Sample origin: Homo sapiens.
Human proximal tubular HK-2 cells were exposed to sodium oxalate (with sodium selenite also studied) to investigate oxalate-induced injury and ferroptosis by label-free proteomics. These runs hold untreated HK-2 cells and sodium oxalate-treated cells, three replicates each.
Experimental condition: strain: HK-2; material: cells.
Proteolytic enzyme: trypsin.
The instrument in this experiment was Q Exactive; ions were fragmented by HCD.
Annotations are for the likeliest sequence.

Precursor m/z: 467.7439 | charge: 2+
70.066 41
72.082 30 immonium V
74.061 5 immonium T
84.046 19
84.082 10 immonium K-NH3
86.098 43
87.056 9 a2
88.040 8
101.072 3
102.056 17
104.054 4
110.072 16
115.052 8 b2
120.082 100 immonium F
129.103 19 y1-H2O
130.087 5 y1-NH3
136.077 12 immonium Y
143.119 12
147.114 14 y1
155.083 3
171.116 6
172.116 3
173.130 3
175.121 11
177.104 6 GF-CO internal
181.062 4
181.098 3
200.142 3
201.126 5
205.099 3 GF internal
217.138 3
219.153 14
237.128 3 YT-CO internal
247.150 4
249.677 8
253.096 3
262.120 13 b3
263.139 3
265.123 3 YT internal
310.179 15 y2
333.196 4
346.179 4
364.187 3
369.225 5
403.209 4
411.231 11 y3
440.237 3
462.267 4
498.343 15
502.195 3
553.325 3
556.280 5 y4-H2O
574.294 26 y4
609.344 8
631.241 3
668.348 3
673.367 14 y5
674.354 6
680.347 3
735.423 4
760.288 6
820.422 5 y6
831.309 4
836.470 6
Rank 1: GGFVYTYK - very strong, 99%
Molecular formula: C46H63N9O12; Precursor error: +14.6 ppm; Intensity explained: 49%; Bonds covered: 6 of 7; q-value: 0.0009; Protein: Splicing factor 3B subunit 3 (SF3B3, Q15393); Cleavage: one end was not made by the enzyme; Order taken from the database: none